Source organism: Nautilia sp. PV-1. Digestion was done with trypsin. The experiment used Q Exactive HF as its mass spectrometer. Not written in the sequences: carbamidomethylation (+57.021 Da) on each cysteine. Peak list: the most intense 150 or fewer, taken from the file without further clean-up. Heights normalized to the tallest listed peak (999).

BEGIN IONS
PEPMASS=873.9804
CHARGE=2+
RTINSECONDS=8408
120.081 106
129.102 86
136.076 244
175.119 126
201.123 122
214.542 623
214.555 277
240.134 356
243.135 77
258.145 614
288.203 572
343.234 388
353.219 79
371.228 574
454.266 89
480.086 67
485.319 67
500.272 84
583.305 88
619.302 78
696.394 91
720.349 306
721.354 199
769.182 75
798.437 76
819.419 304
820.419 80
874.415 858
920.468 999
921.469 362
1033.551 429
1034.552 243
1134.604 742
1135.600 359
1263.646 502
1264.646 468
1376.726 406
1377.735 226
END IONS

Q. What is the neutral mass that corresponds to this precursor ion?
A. 1745.946 Da, which is the difference m/z − 1.00728 multiplied by 2.

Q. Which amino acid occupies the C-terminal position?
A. Residue: arginine (R).

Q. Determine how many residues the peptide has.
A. It has 16 residues.

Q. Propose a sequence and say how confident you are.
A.
* ISGLLETITVTSEDIR, 99%

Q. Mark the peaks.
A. 175.119 -> y1; 201.123 -> b2; 240.134 -> b3-H2O; 243.135 -> int. LE; 258.145 -> b3; 288.203 -> y2; 343.234 -> a4; 353.219 -> b4-H2O; 371.228 -> b4; 619.302 -> y5; 696.394 -> b7-H2O; 720.349 -> y6; 721.354 -> y6 isotope; 819.419 -> y7; 820.419 -> y7 isotope; 920.468 -> y8; 921.469 -> y8 isotope; 1033.551 -> y9; 1034.552 -> y9 isotope; 1134.604 -> y10; 1135.600 -> y10 isotope; 1263.646 -> y11; 1264.646 -> y11 isotope; 1376.726 -> y12; 1377.735 -> y12 isotope

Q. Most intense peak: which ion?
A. The peak at m/z 920.468 comes from y8, that is, the last 8 residues (TVTSEDIR), charge 1+.